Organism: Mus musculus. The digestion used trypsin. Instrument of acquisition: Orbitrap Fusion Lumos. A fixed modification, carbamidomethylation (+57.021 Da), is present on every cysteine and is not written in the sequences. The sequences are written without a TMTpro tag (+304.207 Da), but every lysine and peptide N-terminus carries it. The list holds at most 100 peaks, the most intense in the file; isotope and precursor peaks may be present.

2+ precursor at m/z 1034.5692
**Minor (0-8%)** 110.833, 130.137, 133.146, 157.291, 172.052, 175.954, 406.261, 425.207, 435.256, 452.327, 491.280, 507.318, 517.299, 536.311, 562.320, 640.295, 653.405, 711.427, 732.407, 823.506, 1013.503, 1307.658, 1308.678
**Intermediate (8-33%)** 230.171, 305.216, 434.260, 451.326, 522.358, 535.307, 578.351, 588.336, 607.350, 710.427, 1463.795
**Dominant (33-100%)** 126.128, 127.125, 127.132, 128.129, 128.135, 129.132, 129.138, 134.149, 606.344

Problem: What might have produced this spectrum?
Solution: ETAPPTETNLGMAK (confidence 99%)

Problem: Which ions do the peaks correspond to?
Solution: 451.326 y1, 522.358 y2, 653.405 y3, 710.427 y4, 823.506 y5, 434.260 b1, 535.307 b2, 606.344 b3, 517.299 b2-H2O, 588.336 b3-H2O, 406.261 a1, 507.318 a2, 578.351 a3, 425.207 int PPTE, 640.295 int PPTETN, 305.216 intact tag, 126.128 tag reporter, 127.125 tag reporter, 127.132 tag reporter, 128.129 tag reporter, 128.135 tag reporter, 129.132 tag reporter, 129.138 tag reporter, 130.137 tag reporter, 133.146 tag reporter, 134.149 tag reporter, 452.327 y1 M+1, 536.311 b2 M+1, 607.350 b3 M+1, 711.427 y4 M+1

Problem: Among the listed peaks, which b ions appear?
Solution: b1, b2 and b3.